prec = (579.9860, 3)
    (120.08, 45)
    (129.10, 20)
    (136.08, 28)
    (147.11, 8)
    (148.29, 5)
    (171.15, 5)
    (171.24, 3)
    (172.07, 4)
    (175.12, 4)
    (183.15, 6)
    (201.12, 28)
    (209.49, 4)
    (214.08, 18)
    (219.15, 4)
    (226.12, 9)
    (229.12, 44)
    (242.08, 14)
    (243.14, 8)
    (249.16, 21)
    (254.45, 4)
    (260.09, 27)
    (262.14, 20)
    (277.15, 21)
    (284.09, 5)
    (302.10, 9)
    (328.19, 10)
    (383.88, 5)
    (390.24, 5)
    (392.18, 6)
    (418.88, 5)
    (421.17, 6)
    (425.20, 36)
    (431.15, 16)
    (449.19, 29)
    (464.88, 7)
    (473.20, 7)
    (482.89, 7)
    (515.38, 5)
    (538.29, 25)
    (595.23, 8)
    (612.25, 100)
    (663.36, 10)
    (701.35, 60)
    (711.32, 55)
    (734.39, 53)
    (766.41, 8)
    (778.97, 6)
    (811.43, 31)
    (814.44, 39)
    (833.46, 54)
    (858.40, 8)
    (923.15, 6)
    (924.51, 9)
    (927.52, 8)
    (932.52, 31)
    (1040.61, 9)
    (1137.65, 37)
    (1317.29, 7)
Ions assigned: [(147.11, "y1"), (262.14, "y2"), (425.20, "y3"), (538.29, "y4"), (701.35, "y5"), (814.44, "y6"), (927.52, "y7"), (1040.61, "y8"), (1137.65, "y9"), (260.09, "b2"), (473.20, "b4"), (811.43, "b7"), (924.51, "b8"), (129.10, "y1-H2O"), (242.08, "b2-H2O"), (390.24, "internal-ILY"), (136.08, "immonium Y")]
Proposed peptide: SD[Carbamidomethyl]VNKPIILYLYDK
Est. probability: 40%
Next best: [Carbamidomethyl]-SDVNKPIILYLYDK, probability 35%
Measured neutral mass: 1736.936 Da

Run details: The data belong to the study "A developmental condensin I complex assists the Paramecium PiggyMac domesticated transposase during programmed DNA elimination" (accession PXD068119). Source organism: Paramecium tetraurelia. Proteins were proteolysed with trypsin. The measurements were made on timsTOF Pro 2.